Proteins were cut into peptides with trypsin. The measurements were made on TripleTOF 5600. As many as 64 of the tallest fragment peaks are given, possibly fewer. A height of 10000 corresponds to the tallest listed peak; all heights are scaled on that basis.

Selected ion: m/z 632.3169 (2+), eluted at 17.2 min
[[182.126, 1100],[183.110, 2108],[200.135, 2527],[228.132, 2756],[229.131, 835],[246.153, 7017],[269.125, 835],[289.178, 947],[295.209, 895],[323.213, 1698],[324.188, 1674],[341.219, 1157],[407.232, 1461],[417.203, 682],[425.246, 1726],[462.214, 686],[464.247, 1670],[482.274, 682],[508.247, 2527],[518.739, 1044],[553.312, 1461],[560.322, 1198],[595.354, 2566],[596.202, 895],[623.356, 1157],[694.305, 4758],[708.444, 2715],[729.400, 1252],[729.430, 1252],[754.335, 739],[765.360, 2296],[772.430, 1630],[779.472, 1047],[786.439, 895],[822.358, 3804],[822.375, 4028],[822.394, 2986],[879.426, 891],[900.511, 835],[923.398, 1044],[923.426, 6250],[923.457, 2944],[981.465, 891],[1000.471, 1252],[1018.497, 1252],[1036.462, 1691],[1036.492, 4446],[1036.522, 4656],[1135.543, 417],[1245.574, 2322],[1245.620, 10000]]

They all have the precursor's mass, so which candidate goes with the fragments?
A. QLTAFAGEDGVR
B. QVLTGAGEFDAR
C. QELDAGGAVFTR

B = QVLTGAGEFDAR.

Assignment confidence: secure
Fragment matches: 246.153 y2 +AR, 508.247 y4 +FD, 694.305 y6 +GE, 765.360 y7 +A, 822.375 y8 +G, 923.426 y9 +T, 462.214 y9++, 1036.492 y10 +L, 228.132 b2 +QV, 341.219 b3 +L, 1018.497 b10, 229.131 y2-NH3, 323.213 b3-H2O, 324.188 b3-NH3, 425.246 b4-NH3, 1000.471 b10-H2O, 200.135 a2